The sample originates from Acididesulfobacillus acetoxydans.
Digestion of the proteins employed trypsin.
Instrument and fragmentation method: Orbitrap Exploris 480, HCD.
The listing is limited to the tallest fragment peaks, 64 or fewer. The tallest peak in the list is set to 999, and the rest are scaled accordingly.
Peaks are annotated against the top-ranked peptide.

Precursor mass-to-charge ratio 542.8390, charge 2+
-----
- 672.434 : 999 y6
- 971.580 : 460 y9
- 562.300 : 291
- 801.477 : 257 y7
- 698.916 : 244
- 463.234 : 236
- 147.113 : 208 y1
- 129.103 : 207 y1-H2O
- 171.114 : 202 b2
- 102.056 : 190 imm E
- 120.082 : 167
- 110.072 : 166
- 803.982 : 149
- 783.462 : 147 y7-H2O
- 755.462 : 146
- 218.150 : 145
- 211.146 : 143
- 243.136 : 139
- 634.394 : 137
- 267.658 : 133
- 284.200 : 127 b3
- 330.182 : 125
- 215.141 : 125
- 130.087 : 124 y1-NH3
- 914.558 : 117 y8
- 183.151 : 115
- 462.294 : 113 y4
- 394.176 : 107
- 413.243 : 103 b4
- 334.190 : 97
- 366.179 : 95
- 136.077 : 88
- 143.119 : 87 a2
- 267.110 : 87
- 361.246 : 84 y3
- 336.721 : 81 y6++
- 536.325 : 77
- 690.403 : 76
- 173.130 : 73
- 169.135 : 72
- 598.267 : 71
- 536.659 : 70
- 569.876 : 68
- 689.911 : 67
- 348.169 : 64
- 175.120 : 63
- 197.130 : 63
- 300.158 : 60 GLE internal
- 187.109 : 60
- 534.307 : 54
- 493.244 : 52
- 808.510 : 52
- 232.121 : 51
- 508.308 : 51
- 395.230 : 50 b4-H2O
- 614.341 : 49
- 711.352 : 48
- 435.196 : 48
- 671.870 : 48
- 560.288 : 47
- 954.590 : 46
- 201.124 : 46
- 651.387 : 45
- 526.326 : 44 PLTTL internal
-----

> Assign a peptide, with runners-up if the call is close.
1) LGLEPLTTLK: secure

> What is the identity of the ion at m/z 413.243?
It is b4 at m/z 413.243: the first 4 residues (LGLE), charge 1+.